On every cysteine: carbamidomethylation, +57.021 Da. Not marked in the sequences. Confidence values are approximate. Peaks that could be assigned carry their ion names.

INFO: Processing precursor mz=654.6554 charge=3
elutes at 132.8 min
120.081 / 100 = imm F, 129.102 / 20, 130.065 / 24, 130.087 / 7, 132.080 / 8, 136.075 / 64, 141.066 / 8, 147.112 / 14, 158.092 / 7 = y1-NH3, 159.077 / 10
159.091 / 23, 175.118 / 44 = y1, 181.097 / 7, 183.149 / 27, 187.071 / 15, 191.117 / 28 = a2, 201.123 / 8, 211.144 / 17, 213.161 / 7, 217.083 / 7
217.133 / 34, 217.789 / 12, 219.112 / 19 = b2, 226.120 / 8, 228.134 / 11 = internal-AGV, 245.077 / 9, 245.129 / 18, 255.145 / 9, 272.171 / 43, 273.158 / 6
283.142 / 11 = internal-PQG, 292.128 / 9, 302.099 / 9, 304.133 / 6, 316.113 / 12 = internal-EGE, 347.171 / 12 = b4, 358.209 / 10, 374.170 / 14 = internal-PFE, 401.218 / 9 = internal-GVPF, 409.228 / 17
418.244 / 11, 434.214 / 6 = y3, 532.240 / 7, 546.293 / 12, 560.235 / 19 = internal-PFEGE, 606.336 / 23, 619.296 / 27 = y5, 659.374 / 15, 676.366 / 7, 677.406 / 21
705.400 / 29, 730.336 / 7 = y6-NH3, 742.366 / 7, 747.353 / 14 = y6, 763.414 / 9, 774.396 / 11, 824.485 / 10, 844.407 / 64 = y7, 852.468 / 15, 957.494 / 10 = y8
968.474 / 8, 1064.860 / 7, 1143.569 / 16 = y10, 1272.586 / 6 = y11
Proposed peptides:
- AFAGVPFEGELPQGQCVR: almost certain, 99%
Modifications: only the fixed ones; Elemental formula: C87H132N24O26S; Theoretical neutral mass: 1960.9465 Da; Error: -1.1 ppm; Explained intensity: 40%; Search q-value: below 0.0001; From protein: Molybdopterin molybdenumtransferase (moeA, B4ESX7); Position in protein: 82-99; Measured neutral mass: 1960.944 Da

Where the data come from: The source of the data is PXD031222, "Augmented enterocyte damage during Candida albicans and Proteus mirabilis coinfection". The study covers Candida albicans and Proteus mirabilis HI4320. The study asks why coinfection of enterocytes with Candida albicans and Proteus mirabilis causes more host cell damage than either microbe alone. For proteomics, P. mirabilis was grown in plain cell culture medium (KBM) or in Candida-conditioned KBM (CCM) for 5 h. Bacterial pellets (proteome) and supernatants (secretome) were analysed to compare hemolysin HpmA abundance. Sample conditions: strain: HI4320; medium: KBM cell culture medium; treatment: none (unconditioned medium); time: 5 h. The digesting enzyme was trypsin. Measured on Q Exactive HF.